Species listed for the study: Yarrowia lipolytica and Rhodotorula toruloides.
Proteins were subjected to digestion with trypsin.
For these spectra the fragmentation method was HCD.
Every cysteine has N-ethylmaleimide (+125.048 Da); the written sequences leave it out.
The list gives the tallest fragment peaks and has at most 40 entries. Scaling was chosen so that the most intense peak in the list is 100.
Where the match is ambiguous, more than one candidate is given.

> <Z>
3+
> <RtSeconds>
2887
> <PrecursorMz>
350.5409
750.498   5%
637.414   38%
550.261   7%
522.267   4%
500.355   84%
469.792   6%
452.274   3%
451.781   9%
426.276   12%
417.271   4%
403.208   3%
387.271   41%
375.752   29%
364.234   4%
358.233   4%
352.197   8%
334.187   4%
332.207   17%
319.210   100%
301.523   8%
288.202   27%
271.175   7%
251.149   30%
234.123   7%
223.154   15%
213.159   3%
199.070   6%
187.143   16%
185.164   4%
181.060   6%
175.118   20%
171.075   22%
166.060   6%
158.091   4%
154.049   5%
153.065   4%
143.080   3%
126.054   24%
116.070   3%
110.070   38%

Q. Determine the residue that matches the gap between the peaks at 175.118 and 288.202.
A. Between the peaks lies a gap of 113.084, matching leucine or isoleucine (L/I), for which the residue mass is 113.084.

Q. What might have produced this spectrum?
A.
1. HSPDLLVIR (confidence 0.98)

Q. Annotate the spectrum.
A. 175.118 = y1 | 288.202 = y2 | 387.271 = y3 | 500.355 = y4 | 550.261 = b5 | 158.091 = y1-17 | 271.175 = y2-17 | 522.267 = a5 | 110.070 = imm. H

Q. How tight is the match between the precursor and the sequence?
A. With a calculated m/z of 350.5416, the error comes to -2.0 ppm.

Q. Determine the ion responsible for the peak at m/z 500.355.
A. Ion y4 is the peak at m/z 500.355: the last 4 residues (LVIR), charge 1+.

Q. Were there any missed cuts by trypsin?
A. Zero.